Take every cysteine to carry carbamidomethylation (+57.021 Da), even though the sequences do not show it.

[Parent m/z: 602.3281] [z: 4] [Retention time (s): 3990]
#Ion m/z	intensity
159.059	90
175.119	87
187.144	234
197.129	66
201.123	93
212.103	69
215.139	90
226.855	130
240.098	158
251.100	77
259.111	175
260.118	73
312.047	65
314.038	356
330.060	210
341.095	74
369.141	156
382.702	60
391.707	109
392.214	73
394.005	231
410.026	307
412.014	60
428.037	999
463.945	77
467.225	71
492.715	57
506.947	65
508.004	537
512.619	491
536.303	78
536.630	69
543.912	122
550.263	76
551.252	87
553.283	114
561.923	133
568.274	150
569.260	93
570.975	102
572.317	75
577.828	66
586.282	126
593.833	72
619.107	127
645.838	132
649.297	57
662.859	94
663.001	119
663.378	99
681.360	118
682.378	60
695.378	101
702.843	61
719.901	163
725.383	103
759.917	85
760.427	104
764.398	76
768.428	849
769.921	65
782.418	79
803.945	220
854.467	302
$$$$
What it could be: {"QQEVTITAPNGLHTRPAAQFVK": "90%"}
Modifications: none
Precursor mass error: +0.7 ppm
Matched intensity: 35%
Backbone bonds with an ion: 9 of 21
Taxon: Escherichia coli
Precursor neutral mass: 2405.283 Da
Termini: one end was not made by the enzyme
Peak identities: 197.129 (y3++) | 240.098 (b2-NH3) | 369.141 (b3-NH3) | 467.225 (b4-H2O) | 512.619 (y14+++) | 536.303 (y15+++) | 568.274 (b5-H2O) | 569.260 (b5-NH3) | 577.828 (y10++) | 586.282 (b5) | 663.378 (y6) | 681.360 (b6-H2O) | 719.901 (y13++) | 759.917 (y14-NH3++) | 760.427 (y7) | 768.428 (y14++) | 803.945 (y15++) | 854.467 (y16++)

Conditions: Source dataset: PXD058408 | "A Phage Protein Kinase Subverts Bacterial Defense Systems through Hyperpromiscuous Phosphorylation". The biological source of the sample is Escherichia coli. Sample details: material: cells. Protein cleavage by trypsin. Frag. method: HCD.